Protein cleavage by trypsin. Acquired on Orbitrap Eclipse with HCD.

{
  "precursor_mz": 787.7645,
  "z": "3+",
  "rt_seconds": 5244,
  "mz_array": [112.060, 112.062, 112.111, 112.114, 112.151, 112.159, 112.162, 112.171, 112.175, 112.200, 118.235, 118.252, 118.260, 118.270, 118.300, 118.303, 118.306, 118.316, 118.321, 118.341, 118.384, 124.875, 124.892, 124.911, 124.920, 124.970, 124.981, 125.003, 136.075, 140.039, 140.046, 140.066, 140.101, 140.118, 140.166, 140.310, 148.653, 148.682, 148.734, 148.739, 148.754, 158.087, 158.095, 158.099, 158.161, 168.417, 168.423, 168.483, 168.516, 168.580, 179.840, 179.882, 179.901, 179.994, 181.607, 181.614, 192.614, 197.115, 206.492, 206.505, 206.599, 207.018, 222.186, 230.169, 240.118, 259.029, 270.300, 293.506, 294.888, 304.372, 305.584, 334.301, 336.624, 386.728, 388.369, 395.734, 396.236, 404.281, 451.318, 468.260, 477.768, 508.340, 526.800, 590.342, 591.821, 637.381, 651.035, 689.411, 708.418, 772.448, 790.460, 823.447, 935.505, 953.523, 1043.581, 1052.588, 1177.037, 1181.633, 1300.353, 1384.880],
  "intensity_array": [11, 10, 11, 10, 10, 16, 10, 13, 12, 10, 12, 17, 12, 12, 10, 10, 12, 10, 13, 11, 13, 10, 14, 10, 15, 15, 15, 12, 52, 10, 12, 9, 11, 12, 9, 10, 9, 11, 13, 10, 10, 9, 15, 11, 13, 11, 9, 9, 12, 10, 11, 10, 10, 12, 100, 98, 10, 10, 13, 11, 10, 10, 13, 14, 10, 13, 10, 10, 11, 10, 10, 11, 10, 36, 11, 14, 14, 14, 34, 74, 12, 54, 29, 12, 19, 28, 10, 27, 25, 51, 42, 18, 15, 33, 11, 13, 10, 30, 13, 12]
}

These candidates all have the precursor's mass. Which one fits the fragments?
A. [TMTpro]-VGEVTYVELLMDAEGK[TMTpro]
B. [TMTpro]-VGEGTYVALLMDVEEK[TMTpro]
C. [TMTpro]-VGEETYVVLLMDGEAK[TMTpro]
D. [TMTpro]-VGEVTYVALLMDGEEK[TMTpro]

A, [TMTpro]-VGEVTYVELLMDAEGK[TMTpro]. Per candidate, the matched b and y ions number 12 for A, 3 for B, 6 for C and 7 for D.

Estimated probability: 99%
Assignments:
y1 451.32
y2 508.34
y3 637.38
y4 708.42
y5 823.45
b1 404.28
b3 590.34
b4 689.41
b5 790.46
b6 953.52
b7 1052.59
b8 1181.63
b5-H2O 772.45
b6-H2O 935.51
imm. Y 136.08